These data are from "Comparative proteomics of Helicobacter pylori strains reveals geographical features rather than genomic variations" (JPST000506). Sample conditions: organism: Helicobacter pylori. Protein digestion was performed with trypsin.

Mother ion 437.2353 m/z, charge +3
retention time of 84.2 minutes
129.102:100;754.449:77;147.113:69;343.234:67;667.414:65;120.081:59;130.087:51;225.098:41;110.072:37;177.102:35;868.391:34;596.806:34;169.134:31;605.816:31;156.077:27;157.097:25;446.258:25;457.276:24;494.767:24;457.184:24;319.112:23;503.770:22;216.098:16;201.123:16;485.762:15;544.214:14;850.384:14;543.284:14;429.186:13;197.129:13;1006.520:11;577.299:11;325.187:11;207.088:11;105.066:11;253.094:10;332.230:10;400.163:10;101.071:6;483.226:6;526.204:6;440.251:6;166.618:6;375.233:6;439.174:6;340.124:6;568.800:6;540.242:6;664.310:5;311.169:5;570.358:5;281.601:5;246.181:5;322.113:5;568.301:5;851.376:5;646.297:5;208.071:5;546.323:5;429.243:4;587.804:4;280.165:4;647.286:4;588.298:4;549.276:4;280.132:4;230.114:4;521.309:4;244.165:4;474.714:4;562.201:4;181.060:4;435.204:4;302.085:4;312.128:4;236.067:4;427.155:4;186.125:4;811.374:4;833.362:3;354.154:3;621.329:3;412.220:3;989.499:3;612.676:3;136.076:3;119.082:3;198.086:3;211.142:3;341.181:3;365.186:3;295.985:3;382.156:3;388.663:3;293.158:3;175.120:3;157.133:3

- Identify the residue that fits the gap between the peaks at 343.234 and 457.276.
  The residue matching the gap of 114.042 is asparagine (N), residue mass 114.043.

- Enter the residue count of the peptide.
  12 amino acid residues.

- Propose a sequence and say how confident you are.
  {"VGFN[Deamidated]HSPINPVK": "very strong"}

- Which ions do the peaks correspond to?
  129.102 = a2 | 754.449 = y7 | 147.113 = y1 | 343.234 = y3 | 667.414 = y6 | 120.081 = imm. F | 130.087 = y1-NH3 | 225.098 = HS internal | 110.072 = imm. H | 596.806 = y11-H2O++ | 169.134 = PV-CO internal | 605.816 = y11++ | 157.097 = b2 | 446.258 = y8++ | 457.276 = y4 | 494.767 = y9-H2O++ | 457.184 = GFN[Deamidated]H internal | 503.770 = y9++ | 197.129 = PV internal | 1006.520 = y9 | 577.299 = y10++ | 325.187 = PIN internal | 207.088 = HS-H2O internal | 253.094 = N[Deamidated]H internal | 400.163 = FN[Deamidated]H internal | 440.251 = y4-NH3 | 340.124 = N[Deamidated]HS internal | 568.800 = y10-H2O++ iso1 | 311.169 = NPV internal | 570.358 = y5 | 246.181 = y2 | 322.113 = N[Deamidated]HS-H2O internal | 568.301 = y10-H2O++ | 521.309 = PINPV internal | 412.220 = SPIN internal | 989.499 = y9-NH3 | 211.142 = PI internal

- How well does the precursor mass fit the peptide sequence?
  By calculation the m/z is 437.2348, which means an error of +1.1 ppm.

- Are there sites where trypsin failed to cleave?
  None.

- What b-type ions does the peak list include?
  b2.